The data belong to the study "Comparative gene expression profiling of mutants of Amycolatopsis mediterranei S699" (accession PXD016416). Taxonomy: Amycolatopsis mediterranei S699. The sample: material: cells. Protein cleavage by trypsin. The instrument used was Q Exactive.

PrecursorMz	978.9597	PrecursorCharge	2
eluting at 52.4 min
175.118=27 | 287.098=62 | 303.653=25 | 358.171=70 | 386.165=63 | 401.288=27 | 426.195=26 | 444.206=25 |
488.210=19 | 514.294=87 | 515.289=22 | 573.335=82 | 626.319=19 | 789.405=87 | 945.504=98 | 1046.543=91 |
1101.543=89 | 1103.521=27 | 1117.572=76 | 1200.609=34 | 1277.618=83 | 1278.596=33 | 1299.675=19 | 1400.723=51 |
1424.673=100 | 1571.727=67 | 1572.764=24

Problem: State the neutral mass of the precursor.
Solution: 1955.905 Da, the result of (m/z minus 1.00728) times 2.

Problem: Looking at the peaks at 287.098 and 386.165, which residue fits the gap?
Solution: A residue mass of 99.068, that of valine (V), matches the observed gap of 99.067.

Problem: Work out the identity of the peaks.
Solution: 175.12 y1 +R, 401.29 y3 +LL, 573.34 y5 +GD, 789.41 y7 +TD, 945.50 y9 +GV, 1046.54 y10 +T, 1117.57 y11 +A, 1277.62 y12 +C[Carbamidomethyl], 1424.67 y13 +F, 1571.73 y14 +F, 287.10 b3 +GDN, 386.17 b4 +V, 358.17 a4

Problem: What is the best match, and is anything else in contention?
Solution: GDNVFFC[Carbamidomethyl]ATGVTDGDLLR (confidence 99%)
Another precursor seems to contribute: AGDTVITVVGNLTSDPELR/2 at m/z 979.02, with 444.21 b5, 514.29 y4, 1101.54 y10, 1200.61 y11, 1299.68 y12, 1400.72 y13